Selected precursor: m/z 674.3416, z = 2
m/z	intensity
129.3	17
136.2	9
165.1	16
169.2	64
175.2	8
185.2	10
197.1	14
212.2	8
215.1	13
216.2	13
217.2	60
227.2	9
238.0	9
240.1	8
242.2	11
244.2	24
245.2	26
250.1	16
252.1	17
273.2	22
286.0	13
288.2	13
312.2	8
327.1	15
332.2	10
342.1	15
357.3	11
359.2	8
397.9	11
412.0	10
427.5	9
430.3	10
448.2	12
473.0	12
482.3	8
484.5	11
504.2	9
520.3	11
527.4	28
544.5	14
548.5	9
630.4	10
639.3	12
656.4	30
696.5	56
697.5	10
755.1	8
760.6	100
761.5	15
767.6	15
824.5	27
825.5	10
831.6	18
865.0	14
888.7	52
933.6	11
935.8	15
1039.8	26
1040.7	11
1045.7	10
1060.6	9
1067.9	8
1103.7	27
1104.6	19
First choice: LMSQGAPDM(ox)IIR, very high
PTMs: oxidation on M9; Elemental formula: C56H98N16O18S2; Monoisotopic mass: 1346.6686 Da; Precursor mass error: +0.0 ppm; Protein's organism: Deinococcus radiodurans; Order not shown by the fragments: L1-M2, P7-D8, M9-I10
Assignments:
129.3	17	?
136.2	9	?
165.1	16	?
169.2	64	?
175.2	8	y1
185.2	10	?
197.1	14	?
212.2	8	?
215.1	13	?
216.2	13	?
217.2	60	a2
227.2	9	b2-H2O
238.0	9	?
240.1	8	?
242.2	11	?
244.2	24	?
245.2	26	b2
250.1	16	?
252.1	17	?
273.2	22	?
286.0	13	?
288.2	13	y2
312.2	8	?
327.1	15	?
332.2	10	b3
342.1	15	?
357.3	11	?
359.2	8	?
397.9	11	?
412.0	10	?
427.5	9	?
430.3	10	?
448.2	12	?
473.0	12	?
482.3	8	?
484.5	11	?
504.2	9	?
520.3	11	?
527.4	28	?
544.5	14	?
548.5	9	y4
630.4	10	?
639.3	12	?
656.4	30	?
696.5	56	?
697.5	10	?
755.1	8	?
760.6	100	y6
761.5	15	y6 iso1
767.6	15	?
824.5	27	?
825.5	10	?
831.6	18	y7
865.0	14	?
888.7	52	y8
933.6	11	?
935.8	15	?
1039.8	26	?
1040.7	11	?
1045.7	10	?
1060.6	9	b10
1067.9	8	?
1103.7	27	y10
1104.6	19	y10 iso1

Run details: The protease here was trypsin. Tandem mass spectra were obtained by HCD. MS2 resolution: low (0.5 m/z tolerance).